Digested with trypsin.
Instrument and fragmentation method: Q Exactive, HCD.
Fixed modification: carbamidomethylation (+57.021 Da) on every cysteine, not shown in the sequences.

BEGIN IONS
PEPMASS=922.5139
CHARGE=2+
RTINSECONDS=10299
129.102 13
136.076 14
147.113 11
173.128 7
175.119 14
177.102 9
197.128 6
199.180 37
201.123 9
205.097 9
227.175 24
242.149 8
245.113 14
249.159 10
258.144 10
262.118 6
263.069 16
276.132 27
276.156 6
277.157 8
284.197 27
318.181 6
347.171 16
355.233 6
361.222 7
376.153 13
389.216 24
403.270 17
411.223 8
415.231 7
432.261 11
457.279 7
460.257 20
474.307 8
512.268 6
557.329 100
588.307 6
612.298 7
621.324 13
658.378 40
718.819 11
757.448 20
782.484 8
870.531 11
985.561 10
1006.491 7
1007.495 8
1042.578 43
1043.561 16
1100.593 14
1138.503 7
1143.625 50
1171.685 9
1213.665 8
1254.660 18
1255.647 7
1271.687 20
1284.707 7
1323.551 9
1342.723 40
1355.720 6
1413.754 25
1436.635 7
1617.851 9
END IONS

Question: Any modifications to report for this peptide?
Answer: No modification to report.

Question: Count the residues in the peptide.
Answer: It has 18 residues.

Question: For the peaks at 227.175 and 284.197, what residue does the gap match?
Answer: The spacing comes out at 57.022. That corresponds to glycine (G), residue mass 57.021.

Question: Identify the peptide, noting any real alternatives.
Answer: LIGFAAQTGDIVTPALEK
How sure: almost certain, 99%

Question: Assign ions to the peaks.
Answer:
557.33 → y5
1143.63 → y11
1042.58 → y10
658.38 → y6
1342.72 → y13
199.18 → a2
284.20 → b3
1413.75 → y14
389.22 → int. IGFA
227.18 → b2
757.45 → y7
1271.69 → y12
1254.66 → y12-NH3
347.17 → int. GFAA
129.10 → y1-H2O
870.53 → y8
147.11 → y1
258.14 → y2-H2O
985.56 → y9
177.10 → int. GF-CO
205.10 → int. GF
1617.85 → y16
201.12 → int. VT
411.22 → int. PALE
173.13 → int. VT-CO
276.16 → y2
318.18 → int. IGF

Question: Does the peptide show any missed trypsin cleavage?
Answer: No site was missed.